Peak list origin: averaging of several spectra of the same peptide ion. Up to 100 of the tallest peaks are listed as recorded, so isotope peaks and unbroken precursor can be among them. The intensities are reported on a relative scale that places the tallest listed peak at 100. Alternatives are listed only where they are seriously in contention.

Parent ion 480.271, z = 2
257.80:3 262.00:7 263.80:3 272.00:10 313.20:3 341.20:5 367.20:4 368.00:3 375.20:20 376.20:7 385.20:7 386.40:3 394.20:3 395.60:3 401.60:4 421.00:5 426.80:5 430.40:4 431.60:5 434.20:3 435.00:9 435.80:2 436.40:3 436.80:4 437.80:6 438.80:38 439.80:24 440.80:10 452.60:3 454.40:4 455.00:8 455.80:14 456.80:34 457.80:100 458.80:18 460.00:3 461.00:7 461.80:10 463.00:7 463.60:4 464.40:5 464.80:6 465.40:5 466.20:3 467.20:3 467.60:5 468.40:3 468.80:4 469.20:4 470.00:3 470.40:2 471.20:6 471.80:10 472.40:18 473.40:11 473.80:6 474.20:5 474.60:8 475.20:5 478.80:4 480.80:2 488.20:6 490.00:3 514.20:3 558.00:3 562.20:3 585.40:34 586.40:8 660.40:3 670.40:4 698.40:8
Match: M[Oxidation]NILSLPR
Estimated confidence: 0.99
Molecular formula: C41H74N12O12S
Peak assignments:
m/z 262.00: b2
m/z 272.00: y2
m/z 375.20: b3
m/z 376.20: b3 M+1
m/z 385.20: y3
m/z 472.40: y4
m/z 488.20: b4
m/z 585.40: y5
m/z 586.40: y5 M+1
m/z 698.40: y6

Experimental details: The sample under study is from Danio rerio. Fragmentation was done with CID. Fragment masses are of low resolution, good to about 0.5 m/z.